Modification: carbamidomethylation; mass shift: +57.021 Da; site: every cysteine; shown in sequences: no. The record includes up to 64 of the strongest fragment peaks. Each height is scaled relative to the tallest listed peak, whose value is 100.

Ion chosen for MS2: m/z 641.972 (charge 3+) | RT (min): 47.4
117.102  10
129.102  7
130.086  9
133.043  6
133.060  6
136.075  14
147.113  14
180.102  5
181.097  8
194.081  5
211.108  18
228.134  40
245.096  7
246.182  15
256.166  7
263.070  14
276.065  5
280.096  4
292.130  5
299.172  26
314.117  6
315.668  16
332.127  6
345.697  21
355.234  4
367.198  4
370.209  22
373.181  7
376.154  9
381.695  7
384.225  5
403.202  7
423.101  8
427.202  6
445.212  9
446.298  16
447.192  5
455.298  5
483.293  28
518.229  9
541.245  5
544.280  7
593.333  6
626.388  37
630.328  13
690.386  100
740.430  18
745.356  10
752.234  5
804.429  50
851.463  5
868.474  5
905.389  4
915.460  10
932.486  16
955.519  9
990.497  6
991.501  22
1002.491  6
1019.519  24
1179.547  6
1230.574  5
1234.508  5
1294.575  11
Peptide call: VQAAIM(+15.99)DCSQNPM(+15.99)SIVK
Estimated confidence: firm, 99%
Calculated monoisotopic mass: 1922.8900 Da
Matched intensity: 80%
Neutral mass: 1922.894 Da
Annotated peaks: {"147.113": "y_1+", "246.182": "y_2+", "446.298": "y_4+", "593.333": "y_5+", "690.386": "y_6+", "345.697": "y_6++", "804.429": "y_7+", "932.486": "y_8+", "1019.519": "y_9+", "1179.547": "y_10+", "1294.575": "y_11+", "228.134": "b_2+", "299.172": "b_3+", "370.209": "b_4+", "483.293": "b_5+", "630.328": "b_6+", "745.356": "b_7+", "905.389": "b_8+", "129.102": "y_1-H2O+", "130.086": "y_1-NH3+", "626.388": "y_6-CH4SO+", "740.430": "y_7-CH4SO+", "915.460": "y_8-NH3+", "955.519": "y_9-CH4SO+", "1002.491": "y_9-NH3+", "1230.574": "y_11-CH4SO+", "211.108": "b_2-NH3+", "455.298": "a_5+", "245.096": "internal-PM(+15.99)", "256.166": "internal-AAI", "263.070": "internal-M(+15.99)D", "276.065": "internal-DC", "314.117": "internal-PM(+15.99)S-H2O", "332.127": "internal-PM(+15.99)S", "376.154": "internal-IM(+15.99)D", "384.225": "internal-QAAI", "403.202": "internal-AAIM(+15.99)", "423.101": "internal-M(+15.99)DC", "445.212": "internal-PM(+15.99)SI", "447.192": "internal-AIM(+15.99)D", "544.280": "internal-PM(+15.99)SIV", "133.043": "immonium C(cam)"}

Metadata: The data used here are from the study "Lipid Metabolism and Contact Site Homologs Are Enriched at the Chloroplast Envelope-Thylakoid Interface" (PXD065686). Organism of origin: Lathyrus oleraceus. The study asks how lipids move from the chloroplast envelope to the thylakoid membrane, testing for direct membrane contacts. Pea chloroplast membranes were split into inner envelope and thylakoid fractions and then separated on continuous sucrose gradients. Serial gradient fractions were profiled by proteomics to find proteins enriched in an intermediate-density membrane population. Recorded for this sample: material: chloroplast membrane fraction; extract: sucrose gradient membrane fraction, in-gel tryptic digest. Cleaved with trypsin. The spectra were recorded on Orbitrap Eclipse.